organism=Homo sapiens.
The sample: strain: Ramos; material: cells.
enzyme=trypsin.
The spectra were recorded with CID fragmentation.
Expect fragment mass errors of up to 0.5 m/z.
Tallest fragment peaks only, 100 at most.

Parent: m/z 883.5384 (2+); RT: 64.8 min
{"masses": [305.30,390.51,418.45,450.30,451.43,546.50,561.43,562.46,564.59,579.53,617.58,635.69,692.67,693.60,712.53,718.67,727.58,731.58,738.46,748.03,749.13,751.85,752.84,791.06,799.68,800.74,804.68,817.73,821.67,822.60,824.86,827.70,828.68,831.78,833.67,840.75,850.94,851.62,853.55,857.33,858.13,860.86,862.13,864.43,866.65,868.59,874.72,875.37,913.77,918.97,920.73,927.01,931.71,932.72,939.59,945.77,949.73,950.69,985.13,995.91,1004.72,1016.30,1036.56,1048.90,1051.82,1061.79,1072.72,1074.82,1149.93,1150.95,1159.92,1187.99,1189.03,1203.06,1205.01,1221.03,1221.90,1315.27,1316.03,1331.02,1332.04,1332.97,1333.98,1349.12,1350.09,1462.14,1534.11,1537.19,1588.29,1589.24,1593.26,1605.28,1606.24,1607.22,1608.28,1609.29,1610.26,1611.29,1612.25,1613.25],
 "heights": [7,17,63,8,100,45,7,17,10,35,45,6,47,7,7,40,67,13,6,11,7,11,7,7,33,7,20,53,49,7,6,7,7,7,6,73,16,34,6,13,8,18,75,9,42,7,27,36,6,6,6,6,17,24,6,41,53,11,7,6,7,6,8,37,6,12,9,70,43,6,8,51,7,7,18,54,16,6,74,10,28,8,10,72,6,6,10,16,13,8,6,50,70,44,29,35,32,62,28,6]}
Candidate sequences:
1. [+304.2071]-LQATVQELQK[+304.2071] (near certain, 99%)
Modifications: a TMTpro tag on the N-terminus and a TMTpro tag on K10
Molecular formula: C66[13C]14H138N16[15N]4O23
Precursor mass error: +1.6 ppm
Matched intensity: 53%
Bond coverage: 9 of 9
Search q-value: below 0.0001
Protein: Coronin-1A (CORO1A, P31146)
Taxon: Homo sapiens
Measured neutral mass: 1765.062 Da
Order not shown by the fragments: none
What each peak is: 390.51 = a1, 418.45 = b1, 451.43 = y1, 546.50 = b2, 562.46 = y2-17, 579.53 = y2, 617.58 = b3, 692.67 = y3, 693.60 = y3 13C, 718.67 = b4, 799.68 = b5-18, 804.68 = y4-17, 817.73 = b5, 821.67 = y4, 822.60 = y4 13C, 874.72 = prec-18^2+, 931.71 = y5-18, 932.72 = y5-17, 945.77 = b6, 949.73 = y5, 950.69 = y5 13C, 1048.90 = y6, 1074.82 = b7, 1149.93 = y7, 1150.95 = y7 13C, 1159.92 = a8, 1187.99 = b8, 1189.03 = b8 13C, 1221.03 = y8, 1221.90 = y8 13C, 1316.03 = b9, 1331.02 = y9-18, 1332.04 = y9-17, 1332.97 = y9-17 13C, 1349.12 = y9, 1350.09 = y9 13C